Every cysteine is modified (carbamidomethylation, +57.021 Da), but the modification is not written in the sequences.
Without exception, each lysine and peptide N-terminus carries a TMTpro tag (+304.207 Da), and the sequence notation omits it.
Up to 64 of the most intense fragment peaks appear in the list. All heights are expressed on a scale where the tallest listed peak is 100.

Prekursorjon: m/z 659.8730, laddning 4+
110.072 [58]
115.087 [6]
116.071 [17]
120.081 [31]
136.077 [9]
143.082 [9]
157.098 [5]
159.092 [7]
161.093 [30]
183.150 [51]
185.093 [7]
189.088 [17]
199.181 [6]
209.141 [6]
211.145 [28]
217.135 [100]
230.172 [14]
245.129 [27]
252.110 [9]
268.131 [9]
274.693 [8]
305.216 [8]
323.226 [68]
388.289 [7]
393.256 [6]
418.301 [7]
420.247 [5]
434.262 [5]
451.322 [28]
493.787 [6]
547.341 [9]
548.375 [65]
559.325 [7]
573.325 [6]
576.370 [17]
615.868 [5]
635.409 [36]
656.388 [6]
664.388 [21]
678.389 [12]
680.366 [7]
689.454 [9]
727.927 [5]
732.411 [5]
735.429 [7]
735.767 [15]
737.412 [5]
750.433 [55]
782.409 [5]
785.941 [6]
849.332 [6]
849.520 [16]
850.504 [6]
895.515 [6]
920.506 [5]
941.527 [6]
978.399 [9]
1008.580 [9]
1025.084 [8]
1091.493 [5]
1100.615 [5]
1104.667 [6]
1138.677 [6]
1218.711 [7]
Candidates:
1. TSPFPILLSFENHVDSPK: 90%
Theoretical neutral mass: 2635.4507 Da
Precursor mass error: +4.6 ppm
Explained intensity: 33%
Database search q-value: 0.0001
Measured neutral mass: 2635.463 Da
Order taken from the database: T1-F4, P5-E11
Peak assignments:
y1: 451.32
y2: 548.38
y2^2: 274.69
y3: 635.41
y4: 750.43
y5: 849.52
y6^2: 493.79
y7: 1100.62
b4: 737.41
y14-H2O^2: 941.53
imm H: 110.07
imm F: 120.08
tag ion: 305.22

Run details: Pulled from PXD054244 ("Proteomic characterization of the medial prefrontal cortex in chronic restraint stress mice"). The sample material stems from Mus musculus. Sample conditions: material: medial prefrontal cortex. Enzyme: trypsin. Recorded on Orbitrap Fusion Lumos.